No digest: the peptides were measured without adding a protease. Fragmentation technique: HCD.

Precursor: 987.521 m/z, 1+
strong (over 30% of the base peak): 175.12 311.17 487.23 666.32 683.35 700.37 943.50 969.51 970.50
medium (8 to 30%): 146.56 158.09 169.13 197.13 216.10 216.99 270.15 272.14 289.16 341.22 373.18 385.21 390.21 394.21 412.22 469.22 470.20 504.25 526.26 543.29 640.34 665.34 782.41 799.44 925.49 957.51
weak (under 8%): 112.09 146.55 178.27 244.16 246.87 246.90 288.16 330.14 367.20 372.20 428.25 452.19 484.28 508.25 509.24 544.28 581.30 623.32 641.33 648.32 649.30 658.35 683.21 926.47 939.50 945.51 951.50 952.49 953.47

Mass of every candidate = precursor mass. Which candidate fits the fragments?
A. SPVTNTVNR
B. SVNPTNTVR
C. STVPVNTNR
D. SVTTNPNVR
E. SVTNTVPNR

It is C, STVPVNTNR.

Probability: 99%
Marked peaks:
112.09	Imm-R-17
169.13	VP-28 internal
175.12	y1
197.13	VP internal
216.10	NT internal
288.16	b3
289.16	y2
311.17	PVN internal
330.14	NTN internal
367.20	b4-18
372.20	y3-18
385.21	b4
390.21	y3
412.22	PVNT internal
484.28	b5
487.23	y4-17
504.25	y4
526.26	PVNTN internal
581.30	b6-17
683.35	y6-17
700.37	y6
782.41	y7-17
799.44	y7
969.51	precursor-18
970.50	precursor-17